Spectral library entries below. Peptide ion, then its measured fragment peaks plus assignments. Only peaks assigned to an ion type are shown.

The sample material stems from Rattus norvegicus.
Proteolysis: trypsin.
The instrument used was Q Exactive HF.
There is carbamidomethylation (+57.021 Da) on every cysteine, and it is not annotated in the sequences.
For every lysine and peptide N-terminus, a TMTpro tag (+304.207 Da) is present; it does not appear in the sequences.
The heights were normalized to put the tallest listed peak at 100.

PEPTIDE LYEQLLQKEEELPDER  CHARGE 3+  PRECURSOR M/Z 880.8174
{2640.44, 100} = parent
{304.16, 39} = y2
{2337.28, 14} = b14
{2012.12, 13} = b11
{838.46, 11} = b4
{516.24, 11} = y4
{175.12, 10} = y1
{418.30, 10} = b1
{2125.20, 9} = b12
{951.55, 9} = b5
{629.33, 8} = y5
{2223.15, 7} = y15
{710.41, 7} = b3
{1689.90, 6} = y11
{887.41, 6} = y7
{1064.63, 6} = b6
{305.21, 6} = whole tag
{1576.82, 5} = y10
{1016.45, 5} = y8
{1448.75, 5} = y9
{581.36, 5} = b2
{758.37, 5} = y6
{1754.03, 5} = b9
{1883.08, 4} = b10
{1624.99, 4} = b8
{1192.69, 4} = b7
{1931.04, 4} = y13
Estimated confidence: 99%

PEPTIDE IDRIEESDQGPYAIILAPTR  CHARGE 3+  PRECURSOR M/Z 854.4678
{2561.39, 100} = parent
{1262.66, 20} = b8
{1778.89, 16} = b13
{1299.74, 14} = y12
{1447.74, 11} = b10
{1891.97, 10} = b14
{2029.07, 9} = y18
{670.42, 7} = y6
{1171.68, 6} = y11
{783.51, 6} = y7
{1114.66, 6} = y10
{1390.71, 5} = b9
{175.12, 5} = y1
{2005.06, 4} = b15
{356.19, 4} = y3-NH3
{557.34, 4} = y5
{1282.72, 3} = y12-NH3
{444.26, 3} = y4
{373.22, 3} = y3
{1017.61, 3} = y9
{1501.80, 2} = y14
{1544.79, 2} = b11
{1630.84, 2} = y15
{1750.89, 2} = a13
Estimated confidence: 99%

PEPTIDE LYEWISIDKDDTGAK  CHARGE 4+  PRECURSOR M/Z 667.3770
{710.40, 100} = b3
{896.48, 62} = b4
{1657.93, 53} = y10
{159.09, 53} = immonium W
{451.32, 30} = y1
{1457.81, 29} = y8
{579.38, 24} = y3
{581.36, 18} = b2
{418.30, 16} = b1
{868.49, 15} = a4
{680.43, 14} = y4
{1342.78, 14} = y7
{1570.89, 12} = y9
{1078.59, 11} = b6-H2O
{305.21, 10} = whole tag
{522.36, 10} = y2
{1639.92, 9} = y10-H2O
{1009.57, 8} = b5
{1096.60, 8} = b6
{663.36, 8} = internal DKD
{136.08, 7} = immonium Y
{795.45, 7} = y5
{910.48, 7} = y6
{778.39, 7} = internal DKDD
{682.41, 7} = a3
{1771.01, 6} = y11
Estimated confidence: 99%